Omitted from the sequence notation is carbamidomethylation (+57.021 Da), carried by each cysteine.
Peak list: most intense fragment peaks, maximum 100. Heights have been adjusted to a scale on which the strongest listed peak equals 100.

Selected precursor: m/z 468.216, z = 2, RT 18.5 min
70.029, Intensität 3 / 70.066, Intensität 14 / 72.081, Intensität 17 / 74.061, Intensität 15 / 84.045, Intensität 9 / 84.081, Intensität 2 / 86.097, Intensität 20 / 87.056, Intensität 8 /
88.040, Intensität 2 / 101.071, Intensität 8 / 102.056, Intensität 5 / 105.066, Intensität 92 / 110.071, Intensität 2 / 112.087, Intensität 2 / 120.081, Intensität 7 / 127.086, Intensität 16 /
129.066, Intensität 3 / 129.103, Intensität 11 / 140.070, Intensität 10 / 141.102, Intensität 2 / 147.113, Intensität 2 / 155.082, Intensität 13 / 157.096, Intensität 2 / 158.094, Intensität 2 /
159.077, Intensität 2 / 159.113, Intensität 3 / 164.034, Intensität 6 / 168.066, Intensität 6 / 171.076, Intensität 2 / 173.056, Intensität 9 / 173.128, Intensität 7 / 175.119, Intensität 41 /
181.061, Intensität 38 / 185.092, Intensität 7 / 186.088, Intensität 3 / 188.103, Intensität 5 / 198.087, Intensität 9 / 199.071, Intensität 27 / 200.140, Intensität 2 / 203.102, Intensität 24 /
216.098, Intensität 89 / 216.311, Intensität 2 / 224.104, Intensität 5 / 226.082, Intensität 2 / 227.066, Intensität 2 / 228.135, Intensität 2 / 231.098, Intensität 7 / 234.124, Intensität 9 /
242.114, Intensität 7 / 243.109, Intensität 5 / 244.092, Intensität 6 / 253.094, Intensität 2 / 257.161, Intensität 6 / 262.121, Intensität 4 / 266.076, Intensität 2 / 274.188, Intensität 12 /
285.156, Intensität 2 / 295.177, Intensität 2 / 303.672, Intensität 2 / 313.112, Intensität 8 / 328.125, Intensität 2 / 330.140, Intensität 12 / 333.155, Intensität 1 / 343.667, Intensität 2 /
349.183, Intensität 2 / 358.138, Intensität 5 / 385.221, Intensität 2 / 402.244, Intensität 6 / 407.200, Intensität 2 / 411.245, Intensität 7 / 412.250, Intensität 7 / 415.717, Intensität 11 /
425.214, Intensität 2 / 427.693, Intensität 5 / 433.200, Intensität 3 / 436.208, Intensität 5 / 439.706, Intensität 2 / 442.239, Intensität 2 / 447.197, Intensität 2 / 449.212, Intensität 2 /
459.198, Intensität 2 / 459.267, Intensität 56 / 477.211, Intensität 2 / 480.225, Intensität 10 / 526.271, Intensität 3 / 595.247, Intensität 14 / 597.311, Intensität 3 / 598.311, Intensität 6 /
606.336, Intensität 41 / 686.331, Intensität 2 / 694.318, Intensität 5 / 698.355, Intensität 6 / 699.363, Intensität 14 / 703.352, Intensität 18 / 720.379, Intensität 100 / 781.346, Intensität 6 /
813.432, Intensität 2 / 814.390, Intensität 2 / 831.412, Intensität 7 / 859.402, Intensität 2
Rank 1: GPSVDMSSR
Certainty: near certain
Bonds covered: 7 of 8
Protein: Dihydropteroate synthase (folP, Q0RB55)
What each peak is:
m/z 175.119: y1
m/z 349.183: y3
m/z 480.225: y4
m/z 595.247: y5
m/z 694.318: y6
m/z 781.346: y7
m/z 439.706: y8^2
m/z 155.082: b2
m/z 242.114: b3
m/z 158.094: y1-NH3
m/z 224.104: b3-H2O
m/z 127.086: a2
m/z 70.066: immonium P
m/z 72.081: immonium V
m/z 88.040: immonium D
m/z 112.087: immonium R-NH3
Apparently also in the isolation window: TEDGANITADHVR, 3+, precursor 466.89. Ions: b2 231.098, y2 274.188, y3 411.245, y4 526.271, y5 597.311, y6 698.355

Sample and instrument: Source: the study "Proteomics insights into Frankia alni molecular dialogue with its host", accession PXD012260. The sample was sourced from Frankia alni ACN14a. Conditions of this sample: strain: ACN14a. The peptides result from digestion with trypsin. Acquisition was done on Q Exactive.